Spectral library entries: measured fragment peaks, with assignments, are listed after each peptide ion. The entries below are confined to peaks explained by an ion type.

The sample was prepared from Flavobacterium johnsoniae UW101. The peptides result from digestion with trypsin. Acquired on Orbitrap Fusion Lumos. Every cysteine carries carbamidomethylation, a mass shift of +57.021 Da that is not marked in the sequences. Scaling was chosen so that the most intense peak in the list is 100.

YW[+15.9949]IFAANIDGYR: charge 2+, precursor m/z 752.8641
136.075 48 imm. Y
159.092 2 imm. W
175.119 8 y(1)
186.087 2 AN internal
233.165 4 IF-CO internal
261.159 4 IF internal
288.171 9 W[+15.9949]I-CO internal
316.165 3 W[+15.9949]I internal
338.150 22 a(2)
348.133 4 b(2)-H2O
366.145 56 b(2)
395.204 58 y(3)
479.229 10 b(3)
493.208 2 y(4)-NH3
510.231 7 y(4)
623.312 4 y(5)
737.356 13 y(6)
808.395 28 y(7)
865.390 3 b(7)-NH3
879.432 43 y(8)
1009.479 3 y(9)-NH3
1026.499 100 y(9)
1139.583 64 y(10)
1341.658 3 y(11)
Chance of being right: 90%

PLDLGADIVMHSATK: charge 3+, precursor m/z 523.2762
147.113 25 y(1)
183.149 100 a(2)
185.165 24 IV-CO internal
201.123 45 LD-CO internal
211.144 32 b(2)
213.160 13 IV internal
225.098 9 HS internal
229.118 25 LD internal
248.160 10 y(2)
286.140 17 DLG internal
326.171 43 b(3)
337.668 11 y(6)^2+
357.177 27 DLGA internal
406.230 29 y(4)
525.280 11 y(5)-H2O
543.289 33 y(5)
565.288 13 y(11)^2+
567.314 12 b(6)
674.329 76 y(6)
679.341 12 y(13)^2+
682.342 61 b(7)
773.398 67 y(7)
795.422 11 b(8)
886.482 13 y(8)
1001.502 25 y(9)
1129.569 40 y(11)
Chance of being right: 99%

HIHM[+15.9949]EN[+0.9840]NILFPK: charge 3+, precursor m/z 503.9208
129.102 19 y(1)-H2O
130.085 6 y(1)-NH3
147.112 19 y(1)
194.608 8 b(3)^2+
200.138 3 NI-CO internal
223.155 6 a(2)
226.154 21 y(2)-H2O
227.174 3 IL internal
228.133 4 NI internal
230.077 5 N[+0.9840]N internal
244.165 100 y(2)
251.150 12 b(2)
268.125 18 b(4)^2+
332.647 14 b(5)^2+
341.218 5 NIL internal
343.161 4 N[+0.9840]NI internal
370.198 35 b(3)-H2O
388.209 16 b(3)
390.160 14 b(6)^2+
391.233 21 y(3)
438.176 3 b(7)-H2O^2+
438.672 6 b(7)-NH3^2+
447.181 49 b(7)^2+
456.243 4 N[+0.9840]NIL internal
482.588 3 precursor-CH4SO^3+
482.922 5 precursor-CH4SO^3+ iso1
560.265 6 b(9)^2+
617.402 6 y(5)
664.285 3 b(5)
731.442 13 y(6)
779.310 3 b(6)
829.360 9 b(7)-CH4SO
846.472 8 y(7)
893.355 20 b(7)
942.439 6 b(8)-CH4SO
1006.437 11 b(8)
1055.521 3 b(9)-CH4SO
1119.521 3 b(9)
Chance of being right: 98%